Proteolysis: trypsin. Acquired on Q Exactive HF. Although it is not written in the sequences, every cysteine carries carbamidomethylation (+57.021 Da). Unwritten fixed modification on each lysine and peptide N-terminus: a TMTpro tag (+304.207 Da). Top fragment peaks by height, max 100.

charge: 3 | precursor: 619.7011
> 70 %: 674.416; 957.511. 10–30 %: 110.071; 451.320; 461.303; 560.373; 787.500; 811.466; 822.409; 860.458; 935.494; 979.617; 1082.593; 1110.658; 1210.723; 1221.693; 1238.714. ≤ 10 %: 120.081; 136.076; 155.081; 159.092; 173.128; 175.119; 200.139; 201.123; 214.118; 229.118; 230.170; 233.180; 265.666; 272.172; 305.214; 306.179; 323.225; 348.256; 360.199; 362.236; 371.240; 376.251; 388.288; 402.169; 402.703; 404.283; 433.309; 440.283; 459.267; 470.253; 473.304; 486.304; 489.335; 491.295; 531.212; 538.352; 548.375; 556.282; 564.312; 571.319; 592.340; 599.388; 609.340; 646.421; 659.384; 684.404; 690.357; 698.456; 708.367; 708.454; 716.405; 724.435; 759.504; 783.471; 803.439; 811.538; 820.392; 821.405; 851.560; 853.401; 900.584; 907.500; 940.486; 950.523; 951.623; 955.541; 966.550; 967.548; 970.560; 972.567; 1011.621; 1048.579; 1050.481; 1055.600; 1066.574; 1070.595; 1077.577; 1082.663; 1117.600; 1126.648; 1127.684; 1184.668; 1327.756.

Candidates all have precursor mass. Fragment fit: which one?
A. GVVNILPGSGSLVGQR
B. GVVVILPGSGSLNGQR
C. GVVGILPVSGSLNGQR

A = GVVNILPGSGSLVGQR.

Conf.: 99%
Peak identities: 175.119 = y1 | 360.199 = y3 | 459.267 = y4 | 659.384 = y6 | 716.405 = y7 | 803.439 = y8 | 860.458 = y9 | 957.511 = y10 | 1070.595 = y11 | 592.340 = y12^2+ | 362.236 = b1 | 461.303 = b2 | 560.373 = b3 | 674.416 = b4 | 787.500 = b5 | 900.584 = b6 | 940.486 = y10-NH3 | 470.253 = y10-H2O^2+ | 979.617 = b7-H2O | 433.309 = a2 | 646.421 = a4 | 759.504 = a5 | 155.081 = PG internal | 173.128 = SL-CO internal | 201.123 = SL internal | 214.118 = VN internal | 305.214 = intact tag